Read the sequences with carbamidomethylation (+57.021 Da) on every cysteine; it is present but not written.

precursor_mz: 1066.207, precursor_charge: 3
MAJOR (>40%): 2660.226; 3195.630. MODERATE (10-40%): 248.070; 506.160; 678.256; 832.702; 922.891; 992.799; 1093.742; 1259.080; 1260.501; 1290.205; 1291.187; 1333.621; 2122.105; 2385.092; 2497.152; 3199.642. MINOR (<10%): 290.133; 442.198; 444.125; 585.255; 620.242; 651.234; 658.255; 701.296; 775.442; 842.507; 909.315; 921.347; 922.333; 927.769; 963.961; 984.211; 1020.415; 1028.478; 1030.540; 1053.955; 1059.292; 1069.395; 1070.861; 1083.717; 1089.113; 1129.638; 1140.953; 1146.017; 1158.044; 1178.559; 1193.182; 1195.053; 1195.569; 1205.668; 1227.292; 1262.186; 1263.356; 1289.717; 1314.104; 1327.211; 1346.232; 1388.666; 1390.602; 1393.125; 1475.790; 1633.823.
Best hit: SCEELGNMVQELSGLHVLVNQLSENLKR
Probability correct: 90%
Mods: only the fixed ones
Molecular formula: C134H226N40O46S2
Cleavages seen: 7 of 27
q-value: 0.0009
Residues whose order the peaks leave open: S1-C2, G6-M8, Q10-L12, S13-L15, H16-R28
What each peak is: 248.070 -> b2, 506.160 -> b4, 658.255 -> b6-H2O, 775.442 -> y13++, 921.347 -> b8, 1020.415 -> b9, 1089.113 -> y19++, 1129.638 -> y20-H2O++, 1260.501 -> b11-NH3, 1289.717 -> y23++, 1346.232 -> y24++, 1390.602 -> b12

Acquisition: The sample under study is from Homo sapiens. Enzymatic digestion was performed using trypsin. The experiment used timsTOF Pro as its mass spectrometer. These are deconvoluted peaks, so an ion of higher charge, the precursor included, can appear at its 1+ m/z.